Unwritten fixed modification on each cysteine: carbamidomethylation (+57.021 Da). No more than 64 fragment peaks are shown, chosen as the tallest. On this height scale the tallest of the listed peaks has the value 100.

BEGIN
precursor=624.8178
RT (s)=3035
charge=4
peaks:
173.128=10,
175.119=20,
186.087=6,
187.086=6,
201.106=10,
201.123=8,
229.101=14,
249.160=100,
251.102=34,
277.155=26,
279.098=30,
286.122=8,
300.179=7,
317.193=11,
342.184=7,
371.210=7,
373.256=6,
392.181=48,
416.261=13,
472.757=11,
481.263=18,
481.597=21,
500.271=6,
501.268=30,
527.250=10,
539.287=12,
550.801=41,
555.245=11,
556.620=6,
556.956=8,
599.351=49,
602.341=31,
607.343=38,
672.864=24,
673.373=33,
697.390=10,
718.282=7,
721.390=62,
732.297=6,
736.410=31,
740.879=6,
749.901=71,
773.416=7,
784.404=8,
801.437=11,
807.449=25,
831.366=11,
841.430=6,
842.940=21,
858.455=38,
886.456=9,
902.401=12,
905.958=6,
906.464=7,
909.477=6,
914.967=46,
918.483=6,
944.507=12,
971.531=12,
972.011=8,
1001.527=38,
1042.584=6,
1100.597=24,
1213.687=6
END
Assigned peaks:
175.119 y_1
373.256 y_3
599.351 y_5
300.179 y_5^2
736.410 y_6
807.449 y_7
944.507 y_8
472.757 y_8^2
1001.527 y_9
501.268 y_9^2
1100.597 y_10
550.801 y_10^2
1213.687 y_11
607.343 y_11^2
672.864 y_12^2
721.390 y_13^2
481.263 y_13^3
749.901 y_14^2
500.271 y_14^3
842.940 y_15^2
886.456 y_16^2
914.967 y_17^2
277.155 b_2
392.181 b_3
555.245 b_4
905.958 y_17-H2O^2
249.160 a_2
527.250 a_4
201.106 PM-CO internal
229.101 PM internal
251.102 DY-CO internal
279.098 DY internal
286.122 GPM internal
342.184 PMI internal
481.597 y_13^3 13C
906.464 y_17-H2O^2 13C
First choice: YIDYIGSWGPMIVGHAHPEVVR
Probability correct: 99%
Lower-ranked matches: none found
Calculated monoisotopic mass: 2495.2420 Da; Bond coverage: 18 of 21; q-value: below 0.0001; Source protein: Glutamate-1-semialdehyde 2,1-aminomutase (hemL, Q0KDN9); Protein positions: 52-73; Precursor neutral mass: 2495.242 Da; Stretches of unproven order: Y1-I2, P18-E19

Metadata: Species of origin: Cupriavidus necator H16. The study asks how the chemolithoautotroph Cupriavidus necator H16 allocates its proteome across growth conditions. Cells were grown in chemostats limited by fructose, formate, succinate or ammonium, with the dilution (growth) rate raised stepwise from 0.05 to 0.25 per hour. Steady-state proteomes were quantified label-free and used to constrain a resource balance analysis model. Sample conditions: strain: H16 (DSM 428); genome: GCA_000009285.2; material: whole cells; setting: chemostat steady state; medium: minimal medium, ammonium limitation (fructose carbon source); dilution rate: 0.20 per hour. Proteolytic enzyme: trypsin. Fragmentation: HCD; instrument: Q Exactive HF.